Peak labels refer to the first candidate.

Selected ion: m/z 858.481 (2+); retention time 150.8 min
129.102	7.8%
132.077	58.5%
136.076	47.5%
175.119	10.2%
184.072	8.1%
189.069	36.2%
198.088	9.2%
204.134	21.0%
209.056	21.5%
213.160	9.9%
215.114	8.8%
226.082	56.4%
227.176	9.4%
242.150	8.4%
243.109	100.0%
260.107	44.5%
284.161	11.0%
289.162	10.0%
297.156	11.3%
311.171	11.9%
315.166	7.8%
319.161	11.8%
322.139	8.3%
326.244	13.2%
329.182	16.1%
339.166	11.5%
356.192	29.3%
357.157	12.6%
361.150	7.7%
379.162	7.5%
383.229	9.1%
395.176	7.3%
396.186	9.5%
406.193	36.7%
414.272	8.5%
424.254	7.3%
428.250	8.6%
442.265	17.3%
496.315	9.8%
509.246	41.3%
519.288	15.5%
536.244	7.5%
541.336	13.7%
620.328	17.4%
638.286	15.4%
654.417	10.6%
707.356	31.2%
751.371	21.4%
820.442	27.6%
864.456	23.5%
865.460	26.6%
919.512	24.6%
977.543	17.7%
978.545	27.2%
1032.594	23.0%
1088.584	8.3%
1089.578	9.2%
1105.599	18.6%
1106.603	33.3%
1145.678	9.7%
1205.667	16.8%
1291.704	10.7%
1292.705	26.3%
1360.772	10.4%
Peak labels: y2 (204.134); y3 (319.161); y4 (406.193); y6 (620.328); y7 (707.356); y8 (820.442); y9 (919.512); y10 (1032.594); y11 (1145.678); y14 (1360.772); b2 (243.109); b3 (356.192); y1-H2O (129.102); b2-NH3 (226.082); b3-NH3 (339.166); b4-NH3 (396.186); a2 (215.114); internal IIV (326.244); internal LGSA (329.182)
Proposed peptides: {"NQLGSAIIVLSTISDGK": "99%"}
Molecular formula: C74H130N20O26
Matched intensity: 38%
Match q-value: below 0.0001
From protein: Alanine--tRNA ligase (alaS, B4EUV7)
Position in protein: 795-811
Order not shown by the fragments: N1-Q2, G4-A6, T12-I13, G16-K17
Probable second peptide in the scan: MGAYSVQLLLEGYGGR/2 at m/z 857.43, with y1 (175.119); b2 (189.069); b3 (260.107); y3 (289.162); y5 (509.246); y6 (638.286); y7 (751.371); y8 (864.456); y9 (977.543); y10 (1105.599); y12 (1291.704)

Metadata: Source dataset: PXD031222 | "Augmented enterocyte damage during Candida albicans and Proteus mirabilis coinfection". Species listed for the study: Candida albicans and Proteus mirabilis HI4320. The sample: strain: HI4320; medium: KBM cell culture medium; treatment: none (unconditioned medium); time: 5 h. Proteins were cut into peptides with trypsin. Instrument: Q Exactive HF.